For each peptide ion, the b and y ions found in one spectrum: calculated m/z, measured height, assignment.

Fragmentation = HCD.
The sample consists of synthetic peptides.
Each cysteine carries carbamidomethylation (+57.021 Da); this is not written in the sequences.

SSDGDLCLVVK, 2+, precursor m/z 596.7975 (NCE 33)
(147.113 999)(y1)  (175.071 279)(b2)  (246.181 191)(y2)  (290.098 23)(b3)  (345.250 69)(y3)  (347.120 23)(b4)  (458.334 72)(y4)  (618.364 148)(y5)
(731.448 115)(y6)  (846.475 35)(y7)  (1018.524 55)(y9)

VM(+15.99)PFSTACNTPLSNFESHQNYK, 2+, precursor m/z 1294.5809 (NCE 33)
(247.111 999)(b2)  (424.219 446)(y3)  (491.232 247)(b4)  (689.337 349)(y5)  (776.369 858)(y6)  (1253.555 433)(y10)  (1463.691 966)(y12)

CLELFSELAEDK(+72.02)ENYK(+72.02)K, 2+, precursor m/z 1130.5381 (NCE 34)
(147.113 497)(y1)  (274.122 114)(b2)  (347.229 999)(y2)  (510.292 523)(y3)  (516.249 199)(b4)  (624.335 730)(y4)  (753.378 753)(y5)  (953.494 588)(y6)
(1068.521 676)(y7)  (1197.563 693)(y8)  (1268.600 890)(y9)  (1381.685 469)(y10)  (1510.727 320)(y11)  (1597.759 603)(y12)  (1744.828 344)(y13)

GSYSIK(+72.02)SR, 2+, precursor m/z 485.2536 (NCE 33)
(145.061 62)(b2)  (175.119 85)(y1)  (262.151 138)(y2)  (288.179 34)(y4 2+)  (308.124 19)(b3)  (331.695 7)(y5 2+)  (395.156 27)(b4)  (413.227 19)(y6 2+)
(462.267 454)(y3)  (508.240 1)(b5)  (575.351 413)(y4)  (662.383 999)(y5)  (708.356 3)(b6)  (825.446 210)(y6)

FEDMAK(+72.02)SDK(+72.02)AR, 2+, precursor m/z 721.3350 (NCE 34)
(175.119 270)(y1)  (246.156 84)(y2)  (277.118 341)(b2)  (392.145 866)(b3)  (424.727 48)(y6 2+)  (446.272 334)(y3)  (460.246 29)(y7 2+)  (523.186 22)(b4)
(525.766 11)(y8 2+)  (561.299 198)(y4)  (594.223 41)(b5)  (648.331 996)(y5)  (848.447 896)(y6)  (919.484 999)(y7)  (1050.525 413)(y8)  (1165.552 879)(y9)
(1294.594 108)(y10)

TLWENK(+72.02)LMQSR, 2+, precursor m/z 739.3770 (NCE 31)
(175.119 519)(y1)  (215.139 911)(b2)  (262.151 610)(y2)  (390.210 420)(y3)  (401.218 419)(b3)  (474.750 72)(y7 2+)  (521.250 815)(y4)  (530.261 279)(b4)
(632.311 216)(y9 2+)  (634.334 812)(y5)  (644.304 203)(b5)  (844.420 218)(b6)  (948.493 930)(y7)  (1077.536 999)(y8)  (1088.544 15)(b8)  (1216.603 27)(b9)
(1263.615 697)(y9)

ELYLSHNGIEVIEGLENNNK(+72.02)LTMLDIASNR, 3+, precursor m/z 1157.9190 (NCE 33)
(175.119 891)(y1)  (243.134 362)(b2)  (372.190 165)(b6 2+)  (376.194 483)(y3)  (406.197 163)(b3)  (447.231 603)(y4)  (560.315 667)(y5)  (578.785 186)(b10 2+)
(675.342 729)(y6)  (788.426 442)(y7)  (919.467 449)(y8)  (959.489 477)(y16 2+)  (1020.514 999)(y9)  (1133.598 398)(y10)  (1156.563 201)(b10)  (1255.632 264)(b11)
(1368.716 289)(b12)

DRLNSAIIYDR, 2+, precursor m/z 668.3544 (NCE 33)
(175.119 883)(y1)  (272.135 89)(b2)  (290.146 52)(y2)  (329.169 26)(b6 2+)  (340.192 16)(y5 2+)  (385.711 20)(b7 2+)  (453.209 80)(y3)  (566.293 115)(y4)
(586.294 18)(b5)  (610.841 999)(y10 2+)  (657.331 107)(b6)  (679.377 93)(y5)  (750.414 88)(y6)  (770.416 254)(b7)  (837.446 134)(y7)  (883.500 227)(b8)
(951.489 194)(y8)  (1046.563 137)(b9)  (1064.573 293)(y9)  (1161.590 566)(b10)

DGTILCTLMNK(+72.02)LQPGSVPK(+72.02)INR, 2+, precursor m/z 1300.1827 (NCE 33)
(175.119 51)(y1)  (274.103 55)(b3)  (289.162 58)(y2)  (387.187 56)(b4)  (699.415 446)(y5)  (798.483 41)(y6)  (1039.589 999)(y9)  (1167.648 229)(y10)
(1280.732 157)(y11)  (1480.848 101)(y12)  (1594.891 94)(y13)  (1725.932 102)(y14)

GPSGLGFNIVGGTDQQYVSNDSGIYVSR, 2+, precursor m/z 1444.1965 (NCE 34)
(155.081 47)(b2)  (175.119 367)(y1)  (242.114 136)(b3)  (262.151 230)(y2)  (299.135 50)(b4)  (361.219 154)(y3)  (412.219 146)(b5)  (469.241 76)(b6)
(524.283 354)(y4)  (616.309 106)(b7)  (637.367 72)(y5)  (694.388 147)(y6)  (730.352 53)(b8)  (781.420 999)(y7)  (808.389 57)(y14 2+)  (896.447 153)(y8)
(1010.490 115)(y9)  (1097.522 759)(y10)  (1196.591 218)(y11)  (1359.654 237)(y12)  (1487.713 61)(y13)  (1615.771 191)(y14)  (1888.867 51)(y17)  (1945.889 332)(y18)

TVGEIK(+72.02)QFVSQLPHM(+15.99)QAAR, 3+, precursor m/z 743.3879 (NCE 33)
(175.119 243)(y1)  (201.123 360)(b2)  (258.145 487)(b3)  (387.187 999)(b4)  (500.271 371)(b5)  (700.388 305)(b6)  (828.446 57)(b7)

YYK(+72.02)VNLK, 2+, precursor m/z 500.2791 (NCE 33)
(147.113 119)(y1)  (260.197 104)(y2)  (327.134 43)(b2)  (337.216 21)(y5 2+)  (374.240 337)(y3)  (418.747 120)(y6 2+)  (473.308 393)(y4)  (527.250 128)(b3)
(626.318 18)(b4)  (673.424 999)(y5)  (740.361 7)(b5)  (836.488 554)(y6)  (853.445 6)(b6)

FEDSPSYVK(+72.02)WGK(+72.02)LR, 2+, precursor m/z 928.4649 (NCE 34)
(175.119 999)(y1)  (277.118 122)(b2)  (288.203 606)(y2)  (392.145 77)(b3)  (479.177 30)(b4)  (488.319 40)(y3)  (545.341 186)(y4)  (731.420 179)(y5)
(931.536 225)(y6)  (1193.668 50)(y8)  (1280.700 79)(y9)  (1377.753 116)(y10)  (1579.812 36)(y12)